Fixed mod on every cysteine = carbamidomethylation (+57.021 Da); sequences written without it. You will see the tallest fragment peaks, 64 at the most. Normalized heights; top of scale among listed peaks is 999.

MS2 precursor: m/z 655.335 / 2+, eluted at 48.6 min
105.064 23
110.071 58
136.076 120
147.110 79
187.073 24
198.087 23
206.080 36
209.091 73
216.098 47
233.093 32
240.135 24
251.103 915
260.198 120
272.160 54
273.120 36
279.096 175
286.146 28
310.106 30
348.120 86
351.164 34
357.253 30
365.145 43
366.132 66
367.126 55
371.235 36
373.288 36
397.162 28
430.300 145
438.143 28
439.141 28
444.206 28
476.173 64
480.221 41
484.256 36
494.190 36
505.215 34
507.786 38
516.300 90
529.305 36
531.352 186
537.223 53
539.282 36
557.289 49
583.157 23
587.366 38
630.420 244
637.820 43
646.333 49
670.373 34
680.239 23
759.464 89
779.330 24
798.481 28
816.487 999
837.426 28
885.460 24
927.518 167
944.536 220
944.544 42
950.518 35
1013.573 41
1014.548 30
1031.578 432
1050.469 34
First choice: DYSQGEVTGLLK (99%)
PTMs: none; Elemental formula: C57H92N14O21; Calculated mass: 1308.6561 Da; Share of listed intensity explained: 78%; Order not fixed by the main ion series: D1-Y2
Peak identities: 136.076 is immonium Y; 147.110 is y1; 187.073 is GE internal; 198.087 is SQ-H2O internal; 216.098 is SQ internal; 251.103 is a2; 260.198 is y2; 272.160 is TGL internal; 273.120 is SQG internal; 279.096 is b2; 348.120 is b3-H2O; 366.132 is b3; 371.235 is y7-H2O^2; 373.288 is y3; 430.300 is y4; 476.173 is b4-H2O; 494.190 is b4; 507.786 is y10-NH3^2; 516.300 is y10^2; 531.352 is y5; 630.420 is y6; 646.333 is p-H2O^2; 680.239 is b6; 759.464 is y7; 779.330 is b7; 798.481 is y8-H2O; 816.487 is y8; 927.518 is y9-NH3; 944.544 is y9; 1013.573 is y10-H2O; 1014.548 is y10-NH3; 1031.578 is y10; 1050.469 is b10

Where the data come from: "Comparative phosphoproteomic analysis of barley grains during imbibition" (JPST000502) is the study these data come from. Conditions of this sample: organism: Hordeum vulgare; strain: Golden Promise; material: embryo; extract: phosphopeptide enrichment (HAMMOC, titania). Proteolysis was carried out with trypsin. The instrument in this experiment was TripleTOF 5600.